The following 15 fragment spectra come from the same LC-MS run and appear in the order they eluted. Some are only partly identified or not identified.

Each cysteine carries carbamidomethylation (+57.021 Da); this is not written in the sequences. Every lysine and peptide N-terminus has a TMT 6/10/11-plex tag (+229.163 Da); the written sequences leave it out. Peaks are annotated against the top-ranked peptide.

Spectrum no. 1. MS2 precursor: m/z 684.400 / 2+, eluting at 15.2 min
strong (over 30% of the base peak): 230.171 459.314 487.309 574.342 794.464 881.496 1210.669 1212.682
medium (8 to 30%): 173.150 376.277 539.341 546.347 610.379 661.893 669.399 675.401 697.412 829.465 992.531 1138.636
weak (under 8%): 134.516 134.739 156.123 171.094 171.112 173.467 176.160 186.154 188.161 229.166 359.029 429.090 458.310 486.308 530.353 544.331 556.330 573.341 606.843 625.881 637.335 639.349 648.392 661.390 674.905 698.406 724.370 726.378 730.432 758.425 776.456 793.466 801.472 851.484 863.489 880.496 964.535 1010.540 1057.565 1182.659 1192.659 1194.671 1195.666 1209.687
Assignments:
- 376.277: y1 +K
- 539.341: y2 +Y
- 610.379: y3 +A
- 697.412: y4 +S
- 794.464: y5 +P
- 881.496: y6 +S
- 487.309: b3 +GSL
- 574.342: b4 +S
- 758.425: b6 +PS
- 829.465: b7 +A
- 992.531: b8 +Y
- 776.456: y5-H2O
- 863.489: y6-H2O
- 556.330: b4-H2O
- 459.314: a3
- 546.347: a4
- 730.432: a6
- 801.472: a7
- 964.535: a8
- 675.401: parent-H2O++
- 230.171: whole tag
Rank 1: GSLSPSAYK, firm, 99%

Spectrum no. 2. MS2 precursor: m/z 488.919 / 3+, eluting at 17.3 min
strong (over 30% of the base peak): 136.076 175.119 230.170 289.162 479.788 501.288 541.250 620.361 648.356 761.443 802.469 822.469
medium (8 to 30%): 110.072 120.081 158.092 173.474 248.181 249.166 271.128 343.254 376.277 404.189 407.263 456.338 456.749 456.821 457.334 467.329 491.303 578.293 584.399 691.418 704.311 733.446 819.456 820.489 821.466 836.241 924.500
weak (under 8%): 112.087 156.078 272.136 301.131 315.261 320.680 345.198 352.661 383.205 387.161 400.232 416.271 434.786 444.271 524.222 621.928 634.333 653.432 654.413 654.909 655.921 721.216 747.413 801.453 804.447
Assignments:
- 175.119: y1 +R
- 289.162: y2 +N
- 404.189: y3 +N[Deamidated]
- 541.250: y4 +H
- 271.128: y4++
- 704.311: y5 +Y
- 352.661: y5++
- 345.198: b1 +D
- 444.271: b2 +V
- 501.288: b3 +G
- 648.356: b4 +F
- 761.443: b5 +I
- 924.500: b6 +Y
- 158.092: y1-NH3
- 272.136: y2-NH3
- 387.161: y3-NH3
- 524.222: y4-NH3
- 416.271: a2
- 620.361: a4
- 733.446: a5
- 301.131: int. YH
- 110.072: imm. H
- 112.087: imm. R-NH3
- 120.081: imm. F
- 136.076: imm. Y
- 230.170: whole tag
Rank 1: DVGFIYHN[Deamidated]NR, firm, 98%

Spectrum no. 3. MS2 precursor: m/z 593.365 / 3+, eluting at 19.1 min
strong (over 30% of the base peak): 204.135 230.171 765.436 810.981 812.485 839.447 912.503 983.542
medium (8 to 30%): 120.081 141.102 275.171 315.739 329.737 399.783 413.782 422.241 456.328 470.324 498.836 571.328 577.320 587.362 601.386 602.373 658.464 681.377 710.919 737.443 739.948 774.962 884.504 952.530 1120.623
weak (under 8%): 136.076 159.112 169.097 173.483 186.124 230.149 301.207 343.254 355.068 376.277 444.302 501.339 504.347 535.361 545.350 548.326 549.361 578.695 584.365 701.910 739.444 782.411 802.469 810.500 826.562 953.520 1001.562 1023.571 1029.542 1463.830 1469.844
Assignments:
- 376.277: y1 +K
- 681.377: y3 +SW[Dioxidation]
- 839.447: y5 +GT
- 952.530: y6 +I
- 1023.571: y7 +A
- 1120.623: y8 +P
- 739.444: y9++ +K
- 301.207: b1 +A
- 658.464: b2 +K
- 329.737: b2++
- 826.562: b4 +PA
- 413.782: b4++
- 470.324: b5++ +I
- 498.836: b6++ +G
- 549.361: b7++ +T
- 701.910: b9++ +SW[Dioxidation]
- 577.320: y2-NH3
- 584.365: b8-NH3++
- 587.362: parent-H2O+++
- 230.171: whole tag
- 739.948: y9++ isotope
Rank 1: AKPAIGTSW[Dioxidation]K, good, 90%

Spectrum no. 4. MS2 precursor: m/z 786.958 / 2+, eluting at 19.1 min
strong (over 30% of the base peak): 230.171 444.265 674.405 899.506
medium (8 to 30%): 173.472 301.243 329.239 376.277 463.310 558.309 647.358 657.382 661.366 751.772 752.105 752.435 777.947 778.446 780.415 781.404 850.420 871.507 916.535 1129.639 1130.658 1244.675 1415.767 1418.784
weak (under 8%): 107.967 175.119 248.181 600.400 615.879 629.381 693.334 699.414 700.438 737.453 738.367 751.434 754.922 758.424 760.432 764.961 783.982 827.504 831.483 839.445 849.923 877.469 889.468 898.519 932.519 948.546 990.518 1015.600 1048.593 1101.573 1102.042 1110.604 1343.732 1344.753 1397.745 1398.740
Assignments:
- 376.277: y1 +K
- 463.310: y2 +S
- 674.405: y4 +PN
- 916.535: y6 +EI
- 1015.600: y7 +V
- 1129.639: y8 +N
- 1244.675: y9 +N[Deamidated]
- 329.239: b1 +V
- 444.265: b2 +N[Deamidated]
- 558.309: b3 +N
- 657.382: b4 +V
- 899.506: b6 +EI
- 1110.604: b8 +PN
- 898.519: y6-H2O
- 301.243: a1
- 629.381: a4
- 871.507: a6
- 777.947: parent-H2O++
- 778.446: parent-NH3++
- 230.171: whole tag
Rank 1: VN[Deamidated]NVEIPNSK, firm, 99%

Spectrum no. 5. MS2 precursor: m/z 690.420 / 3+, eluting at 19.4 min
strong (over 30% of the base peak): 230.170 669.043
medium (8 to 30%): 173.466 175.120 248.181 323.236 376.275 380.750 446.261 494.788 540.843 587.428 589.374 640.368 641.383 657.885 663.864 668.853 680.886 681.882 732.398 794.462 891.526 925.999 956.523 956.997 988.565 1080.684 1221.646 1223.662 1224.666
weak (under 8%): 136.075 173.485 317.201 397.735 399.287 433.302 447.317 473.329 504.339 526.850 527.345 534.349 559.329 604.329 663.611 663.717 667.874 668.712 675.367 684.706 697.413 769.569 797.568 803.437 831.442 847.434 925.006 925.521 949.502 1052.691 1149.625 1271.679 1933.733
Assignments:
- 376.275: y1 +K
- 447.317: y2 +A
- 534.349: y3 +S
- 697.413: y4 +Y
- 794.462: y5 +P
- 397.735: y5++
- 891.526: y6 +P
- 446.261: y6++
- 988.565: y7 +P
- 494.788: y7++
- 1271.679: y10 +PGE
- 587.428: b1 +K
- 797.568: b3 +PI
- 399.287: b3++
- 1080.684: b6 +PGE
- 540.843: b6++
- 589.374: b7++ +P
- 769.569: a3
- 1052.691: a6
- 136.075: imm. Y
- 230.170: whole tag
Rank 1: KPIPGEPPPYSAK picked at isotope +1, firm, 99%

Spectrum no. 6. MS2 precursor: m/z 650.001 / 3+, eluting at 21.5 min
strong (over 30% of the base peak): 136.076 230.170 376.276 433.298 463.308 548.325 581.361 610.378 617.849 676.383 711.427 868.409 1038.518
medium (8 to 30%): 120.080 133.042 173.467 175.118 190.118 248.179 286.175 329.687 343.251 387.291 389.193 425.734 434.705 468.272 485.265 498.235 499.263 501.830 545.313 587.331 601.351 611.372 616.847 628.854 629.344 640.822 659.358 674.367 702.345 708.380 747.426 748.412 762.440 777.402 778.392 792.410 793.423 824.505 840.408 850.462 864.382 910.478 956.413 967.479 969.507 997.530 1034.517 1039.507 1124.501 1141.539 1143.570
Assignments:
- 376.276: y1 +K
- 433.298: y2 +G
- 548.325: y3 +N[Deamidated]
- 676.383: y4 +Q
- 747.426: y5 +A
- 910.478: y6 +Y
- 702.345: y10++
- 545.313: b3 +DSI
- 708.380: b4 +Y
- 868.409: b5 +C
- 967.479: b6 +V
- 1038.518: b7 +A
- 659.358: y4-NH3
- 840.408: a5
- 133.042: imm. C(cam)
- 136.076: imm. Y
- 230.170: whole tag
Rank 1: DSIYCVAYAQN[Deamidated]GK, firm, 99%

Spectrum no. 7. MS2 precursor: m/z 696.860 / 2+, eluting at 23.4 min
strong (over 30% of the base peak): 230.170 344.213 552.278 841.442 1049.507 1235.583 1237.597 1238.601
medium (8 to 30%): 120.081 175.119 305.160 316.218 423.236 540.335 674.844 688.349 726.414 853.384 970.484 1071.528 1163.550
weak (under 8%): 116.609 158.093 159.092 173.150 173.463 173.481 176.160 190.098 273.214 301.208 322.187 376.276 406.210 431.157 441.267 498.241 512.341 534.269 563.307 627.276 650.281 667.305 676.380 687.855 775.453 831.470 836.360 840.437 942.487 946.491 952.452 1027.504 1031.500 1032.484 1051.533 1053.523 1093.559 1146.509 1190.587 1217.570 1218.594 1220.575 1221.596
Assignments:
- 175.119: y1 +R
- 322.187: y2 +F
- 423.236: y3 +T
- 552.278: y4 +E
- 667.305: y5 +N[Deamidated]
- 853.384: y6 +W
- 952.452: y7 +V
- 1049.507: y8 +P
- 344.213: b1 +N
- 441.267: b2 +P
- 540.335: b3 +V
- 726.414: b4 +W
- 841.442: b5 +N[Deamidated]
- 970.484: b6 +E
- 1071.528: b7 +T
- 1218.594: b8 +F
- 158.093: y1-NH3
- 305.160: y2-NH3
- 406.210: y3-NH3
- 534.269: y4-H2O
- 650.281: y5-NH3
- 836.360: y6-NH3
- 1031.500: y8-H2O
- 1032.484: y8-NH3
- 1053.523: b7-H2O
- 316.218: a1
- 512.341: a3
- 942.487: a6
- 687.855: parent-H2O++
- 688.349: parent-NH3++
- 431.157: int. WN[Deamidated]E
- 627.276: int. PVWN[Deamidated]E
- 120.081: imm. F
- 159.092: imm. W
- 230.170: whole tag
Rank 1: NPVWN[Deamidated]ETFR, firm, 99%

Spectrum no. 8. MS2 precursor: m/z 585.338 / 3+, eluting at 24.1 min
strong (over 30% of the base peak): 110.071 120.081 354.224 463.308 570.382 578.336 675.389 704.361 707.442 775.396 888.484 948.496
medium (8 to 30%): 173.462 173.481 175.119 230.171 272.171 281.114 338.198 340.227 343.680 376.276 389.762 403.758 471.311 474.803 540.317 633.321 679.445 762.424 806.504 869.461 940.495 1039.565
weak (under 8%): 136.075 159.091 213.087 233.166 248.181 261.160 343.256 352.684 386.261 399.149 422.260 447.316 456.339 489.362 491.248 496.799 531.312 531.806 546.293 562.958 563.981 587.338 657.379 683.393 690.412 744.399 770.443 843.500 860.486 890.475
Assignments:
- 376.276: y1 +K
- 463.308: y2 +S
- 578.336: y3 +N[Deamidated]
- 675.389: y4 +P
- 338.198: y4++
- 762.424: y5 +S
- 948.496: y6 +W
- 343.256: b1 +I
- 456.339: b2 +L
- 570.382: b3 +N
- 707.442: b4 +H
- 354.224: b4++
- 806.504: b5 +V
- 403.758: b5++
- 496.799: b6++ +W
- 540.317: b7++ +S
- 657.379: y4-H2O
- 690.412: b4-NH3
- 531.312: b7-H2O++
- 531.806: b7-NH3++
- 679.445: a4
- 213.087: int. PN[Deamidated]
- 110.071: imm. H
- 159.091: imm. W
- 230.171: whole tag
Rank 1: ILNHVWSPN[Deamidated]SK, firm, 99%

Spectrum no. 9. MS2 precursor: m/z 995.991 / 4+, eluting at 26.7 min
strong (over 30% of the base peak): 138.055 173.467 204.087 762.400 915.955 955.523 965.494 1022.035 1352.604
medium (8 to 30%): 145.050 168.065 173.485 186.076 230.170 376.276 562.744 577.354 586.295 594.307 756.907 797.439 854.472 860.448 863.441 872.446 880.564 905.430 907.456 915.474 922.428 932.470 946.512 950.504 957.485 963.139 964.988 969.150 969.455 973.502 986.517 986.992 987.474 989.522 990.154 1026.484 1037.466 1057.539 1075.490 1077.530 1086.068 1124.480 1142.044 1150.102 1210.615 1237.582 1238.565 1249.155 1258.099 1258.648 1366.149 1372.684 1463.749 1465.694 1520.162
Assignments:
- 376.276: y1 +K
- 577.354: y4 +GGS
- 797.439: y6 +GY
- 756.907: y10++
- 872.446: y12++ +CA
- 915.955: y13++ +S
- 965.494: y14++ +V
- 1022.035: y15++ +L
- 1086.068: y16++ +Q
- 1150.102: y17++ +Q
- 594.307: b4
- 762.400: b6 +PA
- 922.428: b7 +C
- 1037.466: b8 +D
- 1124.480: b9 +S
- 1237.582: b10 +L
- 1352.604: b11 +D
- 1465.694: b12 +L
- 863.441: y12-H2O++
- 907.456: y13-NH3++
- 1463.749: y23-NH3++
- 230.170: whole tag
Rank 1: YGSGPACDSLDLSEQQLVSCANKDEGYGGSK picked at isotope +1, firm, 99%

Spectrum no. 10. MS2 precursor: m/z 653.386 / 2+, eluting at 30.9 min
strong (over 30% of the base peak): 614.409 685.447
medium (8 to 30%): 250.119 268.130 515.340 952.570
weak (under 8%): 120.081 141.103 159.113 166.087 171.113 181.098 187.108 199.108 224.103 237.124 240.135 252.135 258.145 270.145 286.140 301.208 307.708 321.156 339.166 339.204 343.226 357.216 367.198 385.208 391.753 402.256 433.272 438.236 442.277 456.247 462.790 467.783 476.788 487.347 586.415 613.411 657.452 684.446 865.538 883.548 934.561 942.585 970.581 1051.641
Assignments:
- 166.087: y1 +F
- 237.124: y2 +A
- 301.208: b1 +A
- 402.256: b2 +T
- 515.340: b3 +L
- 614.409: b4 +V
- 685.447: b5 +A
- 883.548: b7 +PT
- 970.581: b8 +S
- 865.538: b7-H2O
- 952.570: b8-H2O
- 1051.641: b9-H2O
- 487.347: a3
- 586.415: a4
- 657.452: a5
- 942.585: a8
- 159.113: int. SV-CO
- 171.113: int. VA
- 181.098: int. PT-H2O
- 187.108: int. SV
- 199.108: int. PT
- 240.135: int. SVA-H2O
- 252.135: int. APT-H2O
- 258.145: int. SVA
- 268.130: int. PTS-H2O
- 270.145: int. APT
- 286.140: int. PTS
- 385.208: int. PTSV
- 456.247: int. PTSVA
- 120.081: imm. F
Rank 1: ATLVAPTSVAF, firm, 99%

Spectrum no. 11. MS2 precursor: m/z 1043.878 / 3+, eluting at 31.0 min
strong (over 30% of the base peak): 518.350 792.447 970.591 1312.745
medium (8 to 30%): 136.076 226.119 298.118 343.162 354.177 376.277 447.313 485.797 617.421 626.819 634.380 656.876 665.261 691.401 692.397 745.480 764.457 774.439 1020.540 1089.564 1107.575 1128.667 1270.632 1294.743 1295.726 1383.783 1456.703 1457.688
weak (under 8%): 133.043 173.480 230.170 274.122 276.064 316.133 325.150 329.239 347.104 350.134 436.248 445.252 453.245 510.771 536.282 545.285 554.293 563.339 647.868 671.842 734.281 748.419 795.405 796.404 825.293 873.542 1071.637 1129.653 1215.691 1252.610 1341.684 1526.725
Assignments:
- 376.277: y1 +K
- 447.313: y2 +A
- 518.350: y3 +A
- 617.421: y4 +V
- 745.480: y5 +Q
- 873.542: y6 +Q
- 970.591: y7 +P
- 485.797: y7++
- 1071.637: y8 +T
- 1128.667: y9 +G
- 1215.691: y10 +S
- 329.239: b1 +V
- 563.339: b3 +SF
- 634.380: b4 +A
- 691.401: b5 +G
- 792.447: b6 +T
- 1020.540: b8 +PM
- 1107.575: b9 +S
- 1270.632: b10 +Y
- 1341.684: b11 +A
- 1456.703: b12 +D
- 748.419: y13-NH3++
- 774.439: b6-H2O
- 1089.564: b9-H2O
- 764.457: a6
- 226.119: int. PQ
- 274.122: int. CI
- 276.064: int. DC
- 316.133: int. PMS
- 343.162: int. SGTP
- 347.104: int. ADC
- 350.134: int. YAD
- 354.177: int. PQQ
- 453.245: int. PQQV
- 665.261: int. PMSYAD
- 133.043: imm. C(cam)
- 136.076: imm. Y
- 230.170: whole tag
Rank 1: VSFAGTPMSYADCIAP[Oxidation]SGTPQQVAAK picked at isotope +1, good, 90%

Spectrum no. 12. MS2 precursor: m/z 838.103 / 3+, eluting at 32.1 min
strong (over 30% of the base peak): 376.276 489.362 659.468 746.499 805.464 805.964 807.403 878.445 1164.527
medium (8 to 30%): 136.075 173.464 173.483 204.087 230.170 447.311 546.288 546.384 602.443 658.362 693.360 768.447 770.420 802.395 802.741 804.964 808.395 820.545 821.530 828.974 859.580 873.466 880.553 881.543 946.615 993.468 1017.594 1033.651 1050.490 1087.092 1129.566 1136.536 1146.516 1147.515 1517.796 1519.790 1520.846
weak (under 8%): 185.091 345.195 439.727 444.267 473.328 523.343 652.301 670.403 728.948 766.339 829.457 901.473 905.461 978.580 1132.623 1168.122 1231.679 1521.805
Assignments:
- 376.276: y1 +K
- 489.362: y2 +I
- 602.443: y3 +L
- 659.468: y4 +G
- 746.499: y5 +S
- 859.580: y6 +I
- 946.615: y7 +S
- 1033.651: y8 +S
- 546.288: b3 +GCV
- 693.360: b4 +F
- 807.403: b5 +N
- 878.445: b6 +A
- 993.468: b7 +N[Deamidated]
- 1050.490: b8 +G
- 1164.527: b9 +N
- 901.473: y16-H2O++
- 1146.516: b9-H2O
- 1147.515: b9-NH3
- 1136.536: a9
- 185.091: int. PS
- 230.170: whole tag
Rank 1: GCVFNAN[Deamidated]GNPSMSSISGLIK, firm, 99%

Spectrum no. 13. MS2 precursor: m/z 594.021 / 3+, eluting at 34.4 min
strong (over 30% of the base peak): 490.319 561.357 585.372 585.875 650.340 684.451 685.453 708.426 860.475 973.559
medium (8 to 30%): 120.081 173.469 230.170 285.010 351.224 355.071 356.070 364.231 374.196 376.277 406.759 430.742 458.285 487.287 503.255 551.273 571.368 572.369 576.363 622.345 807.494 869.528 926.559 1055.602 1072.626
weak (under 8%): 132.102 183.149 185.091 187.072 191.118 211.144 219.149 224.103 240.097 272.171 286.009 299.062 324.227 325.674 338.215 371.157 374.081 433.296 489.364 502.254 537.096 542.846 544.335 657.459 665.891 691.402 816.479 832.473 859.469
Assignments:
- 376.277: y1 +K
- 490.319: y2 +N
- 561.357: y3 +A
- 708.426: y4 +F
- 807.494: y5 +V
- 551.273: b3 +M[Dioxidation]TG
- 650.340: b4 +V
- 860.475: b6 +PL
- 973.559: b7 +L
- 1072.626: b8 +V
- 544.335: y3-NH3
- 691.402: y4-NH3
- 622.345: a4
- 183.149: int. PL-CO
- 211.144: int. PL
- 324.227: int. PLL
- 120.081: imm. F
- 230.170: whole tag
Rank 1: M[Dioxidation]TGVPLLVFANK, good, 90%

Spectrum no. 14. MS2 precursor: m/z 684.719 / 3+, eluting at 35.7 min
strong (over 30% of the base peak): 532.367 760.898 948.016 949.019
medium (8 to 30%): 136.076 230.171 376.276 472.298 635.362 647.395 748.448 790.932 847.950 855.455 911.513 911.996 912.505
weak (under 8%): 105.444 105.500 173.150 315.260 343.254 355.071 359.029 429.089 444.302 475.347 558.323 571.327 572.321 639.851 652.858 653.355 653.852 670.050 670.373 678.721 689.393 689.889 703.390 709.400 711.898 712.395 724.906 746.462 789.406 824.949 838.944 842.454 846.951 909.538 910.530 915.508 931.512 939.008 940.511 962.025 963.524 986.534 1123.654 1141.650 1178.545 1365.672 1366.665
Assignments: none
Rank 1: unidentified

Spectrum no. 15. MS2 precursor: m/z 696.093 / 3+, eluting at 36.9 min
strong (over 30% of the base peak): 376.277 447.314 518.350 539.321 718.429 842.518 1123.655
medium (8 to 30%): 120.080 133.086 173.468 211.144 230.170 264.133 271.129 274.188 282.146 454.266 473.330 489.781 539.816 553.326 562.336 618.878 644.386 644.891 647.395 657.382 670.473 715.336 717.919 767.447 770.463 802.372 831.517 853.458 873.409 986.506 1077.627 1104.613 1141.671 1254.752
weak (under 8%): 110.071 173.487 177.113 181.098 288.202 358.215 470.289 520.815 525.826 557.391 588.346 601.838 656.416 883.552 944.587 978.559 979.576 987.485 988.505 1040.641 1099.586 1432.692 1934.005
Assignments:
- 376.277: y1 +K
- 447.314: y2 +A
- 518.350: y3 +A
- 647.395: y4 +E
- 718.429: y5 +A
- 831.517: y6 +L
- 557.391: b3 +ITL
- 670.473: b4 +L
- 842.518: b6 +GD
- 1141.671: b9 +PTT
- 1254.752: b10 +I
- 1123.655: b9-H2O
- 230.170: whole tag
Rank 1: ITLLGDPTTILAEAAK picked at isotope +1, firm, 99%

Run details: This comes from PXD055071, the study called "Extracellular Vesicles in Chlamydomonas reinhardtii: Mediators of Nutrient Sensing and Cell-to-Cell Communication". Species: Chlamydomonas reinhardtii. Sample details: material: extracellular vesicles from culture medium. Digestion: trypsin. Which instrument and fragmentation? Orbitrap Fusion and HCD.